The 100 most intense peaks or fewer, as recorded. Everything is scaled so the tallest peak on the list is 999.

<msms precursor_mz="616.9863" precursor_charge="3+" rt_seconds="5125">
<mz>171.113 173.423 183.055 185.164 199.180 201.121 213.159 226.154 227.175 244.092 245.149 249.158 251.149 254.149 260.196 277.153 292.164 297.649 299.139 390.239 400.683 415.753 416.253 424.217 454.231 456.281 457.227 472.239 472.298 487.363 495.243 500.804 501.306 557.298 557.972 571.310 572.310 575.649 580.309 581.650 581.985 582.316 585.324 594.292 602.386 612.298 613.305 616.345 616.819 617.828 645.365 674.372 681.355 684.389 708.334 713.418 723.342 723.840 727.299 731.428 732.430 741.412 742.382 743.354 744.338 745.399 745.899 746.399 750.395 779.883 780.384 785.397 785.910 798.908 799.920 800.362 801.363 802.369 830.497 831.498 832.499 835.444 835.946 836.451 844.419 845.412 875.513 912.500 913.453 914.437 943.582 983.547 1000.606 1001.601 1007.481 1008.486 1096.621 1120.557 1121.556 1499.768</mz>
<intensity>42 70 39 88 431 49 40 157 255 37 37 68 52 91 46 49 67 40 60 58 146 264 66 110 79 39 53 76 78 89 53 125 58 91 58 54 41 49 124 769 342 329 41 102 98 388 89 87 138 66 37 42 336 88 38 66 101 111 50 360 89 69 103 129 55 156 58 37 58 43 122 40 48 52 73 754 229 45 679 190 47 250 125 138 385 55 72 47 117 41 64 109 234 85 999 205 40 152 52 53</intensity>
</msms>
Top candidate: MAVEETGMGIVEDKVIK (99%)
Elemental formula: C79H137N19O27S2
Calculated mass: 1847.9373 Da
Error: -0.1 ppm
Cleavages seen: 8 of 16
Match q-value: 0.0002
From protein: Aldehyde-alcohol dehydrogenase (adhE, A0ABV1D561)
Species: Enterocloster hominis
Observed mass: 1847.937 Da
Order not fixed by the main ion series: M1-E5, T6-M8, K14-V15, I16-K17
Matched peaks: 830.50 = y7, 731.43 = y6, 415.75 = y7^2, 1000.61 = y9, 831.50 = y7 iso1, 500.80 = y9^2, 602.39 = y5, 732.43 = y6 iso1, 487.36 = y4, 1001.60 = y9 iso1, 472.30 = y8^2, 416.25 = y7^2 iso1, 713.42 = y6-18, 943.58 = y8, 501.31 = y9^2 iso1, 832.50 = y7 iso2, 260.20 = y2, 645.37 = y12^2
Probably co-isolated: ILYYTGVNYK [z=2] - 227.18 = b2, 390.24 = b3, 424.22 = y3, 580.31 = y5, 681.36 = y6, 844.42 = y7, 1007.48 = y8

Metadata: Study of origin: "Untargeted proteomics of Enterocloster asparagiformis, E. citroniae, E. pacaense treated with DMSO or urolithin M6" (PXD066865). Sample conditions: material: cell lysate; treatment: vehicle (DMSO); time: 4 h. The digest was prepared with trypsin. These spectra were measured on Orbitrap Fusion.